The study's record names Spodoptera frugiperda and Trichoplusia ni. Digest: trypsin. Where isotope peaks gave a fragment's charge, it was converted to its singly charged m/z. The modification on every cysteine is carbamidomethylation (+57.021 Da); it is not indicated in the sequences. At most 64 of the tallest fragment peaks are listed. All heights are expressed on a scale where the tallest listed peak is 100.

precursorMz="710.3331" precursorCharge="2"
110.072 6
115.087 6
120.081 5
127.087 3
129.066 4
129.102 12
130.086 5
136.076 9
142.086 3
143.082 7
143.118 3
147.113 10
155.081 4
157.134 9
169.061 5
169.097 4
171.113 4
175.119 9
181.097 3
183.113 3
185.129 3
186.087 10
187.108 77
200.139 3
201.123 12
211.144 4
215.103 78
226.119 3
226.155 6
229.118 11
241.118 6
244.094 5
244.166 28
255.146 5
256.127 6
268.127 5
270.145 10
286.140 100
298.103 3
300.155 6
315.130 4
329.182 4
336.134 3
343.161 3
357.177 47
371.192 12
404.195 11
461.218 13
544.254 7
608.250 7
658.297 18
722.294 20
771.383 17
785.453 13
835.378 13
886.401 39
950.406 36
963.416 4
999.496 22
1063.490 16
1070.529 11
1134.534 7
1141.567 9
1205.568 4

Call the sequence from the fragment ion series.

The precursor has m/z 710.3331 and charge 2+, which gives a neutral mass of 1418.652 Da.

y series, read from the C-terminus, beginning at water plus a proton (19.018):
y1 147.113: +128.095 = K
y2 244.166: +97.053 = P
y3 404.195: +160.029 = C(+57.02)
y4 461.218: +57.023 = G
y5 608.250: +147.032 = M(+15.99)
y6 722.294: +114.044 = N
y7 835.378: +113.084 = L/I
y8 950.406: +115.028 = D
y9 1063.490: +113.084 = L/I
y10 1134.534: +71.044 = A
y11 1205.568: +71.034 = A
Whole peptide (MH+) minus the last y ion: 214.09 = a gap that could be D + V

The b-ion series, read from the N-terminus, with a start of 1.007 (one proton):
b2 215.103: +214.096 = a gap that could be D + V
b3 286.140: +71.037 = A
b4 357.177: +71.037 = A

Reading, N- to C-terminus: {214.096}AALDLNM[+15.9949]GCPK (unresolved stretches are given as masses). L = Leu or Ile.

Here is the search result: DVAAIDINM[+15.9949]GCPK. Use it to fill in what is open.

The gap of 214.096 is DV, calculated 214.095.
Total: 1418.653 Da calculated, 1418.652 Da from the precursor.

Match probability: 99%
Explained peaks: int(AA-CO) 115.09, y1-H2O 129.10, y1-NH3 130.09, int(AA) 143.08, int(VA-CO) 143.12, y1 147.11, int(AI-CO) 157.13, int(VA) 171.11, int(AI) 185.13, a2 187.11, int(ID-CO) 201.12, b2 215.10, y2-H2O 226.16, int(ID) 229.12, y2 244.17, b3-H2O 268.13, b3 286.14, int(AID) 300.16, a4 329.18, int(DIN) 343.16, b4 357.18, int(AAID) 371.19, y3 404.20, y4 461.22, y5-CH4SO 544.25, y5 608.25, y6-CH4SO 658.30, y6 722.29, y7-CH4SO 771.38, y7 835.38, y8 950.41, y9-CH4SO 999.50, y9 1063.49, y10-CH4SO 1070.53, y10 1134.53, y11-CH4SO 1141.57, y11 1205.57